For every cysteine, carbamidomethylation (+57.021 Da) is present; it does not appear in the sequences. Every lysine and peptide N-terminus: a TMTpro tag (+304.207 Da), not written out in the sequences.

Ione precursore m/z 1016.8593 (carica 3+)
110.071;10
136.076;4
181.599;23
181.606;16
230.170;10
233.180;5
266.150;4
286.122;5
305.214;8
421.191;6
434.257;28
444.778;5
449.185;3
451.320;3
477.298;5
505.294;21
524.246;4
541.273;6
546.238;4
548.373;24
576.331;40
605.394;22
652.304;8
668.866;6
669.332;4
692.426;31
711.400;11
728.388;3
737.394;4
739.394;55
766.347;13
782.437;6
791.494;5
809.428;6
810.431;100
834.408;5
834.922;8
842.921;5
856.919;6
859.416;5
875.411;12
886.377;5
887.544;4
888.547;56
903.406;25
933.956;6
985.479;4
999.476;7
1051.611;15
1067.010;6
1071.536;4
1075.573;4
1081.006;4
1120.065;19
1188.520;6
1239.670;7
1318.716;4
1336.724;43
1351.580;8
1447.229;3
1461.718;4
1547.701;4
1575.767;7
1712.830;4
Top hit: EAAYAPPASGNQNHPGMYPVSGPK (0.99)
PTMs: only the fixed ones; Molecular formula: C123[13C]14H208N32[15N]4O40S; Error: +4.6 ppm; Intensity explained: 75%; Protein match: Lipoma-preferred partner homolog (Lpp, Q8BFW7); Residues: 330-353; Protein's organism: Mus musculus; Neutral mass: 3047.556 Da
Assigned peaks:
110.071;10 (H immonium)
136.076;4 (Y immonium)
181.599;23 (?)
181.606;16 (?)
230.170;10 (?)
233.180;5 (?)
266.150;4 (internal APP)
286.122;5 (internal PGM)
305.214;8 (intact tag)
421.191;6 (?)
434.257;28 (b1)
444.778;5 (y6++)
449.185;3 (internal PGMY)
451.320;3 (y1)
477.298;5 (a2)
505.294;21 (b2)
524.246;4 (internal PPASGN)
541.273;6 (?)
546.238;4 (internal PGMYP)
548.373;24 (y2)
576.331;40 (b3)
605.394;22 (y3)
652.304;8 (?)
668.866;6 (y10++)
669.332;4 (?)
692.426;31 (y4)
711.400;11 (a4)
728.388;3 (y11-H2O++)
737.394;4 (y11++)
739.394;55 (b4)
766.347;13 (?)
782.437;6 (a5)
791.494;5 (y5)
809.428;6 (?)
810.431;100 (b5)
834.408;5 (?)
834.922;8 (?)
842.921;5 (?)
856.919;6 (b14++)
859.416;5 (?)
875.411;12 (?)
886.377;5 (?)
887.544;4 (?)
888.547;56 (y6)
903.406;25 (?)
933.956;6 (b16++)
985.479;4 (?)
999.476;7 (b17++)
1051.611;15 (y7)
1067.010;6 (?)
1071.536;4 (y18++)
1075.573;4 (b8)
1081.006;4 (b18++)
1120.065;19 (y19++)
1188.520;6 (?)
1239.670;7 (y9)
1318.716;4 (y10-H2O)
1336.724;43 (y10)
1351.580;8 (?)
1447.229;3 (?)
1461.718;4 (b12)
1547.701;4 (?)
1575.767;7 (b13)
1712.830;4 (b14)

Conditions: The sample comes from Mus musculus. Recorded for this sample: multiplex: pooled TMTpro-16plex channels of mixed experimental conditions. The protein sample was treated with trypsin for digestion. Precursors were fragmented using HCD; instrument: Orbitrap Eclipse.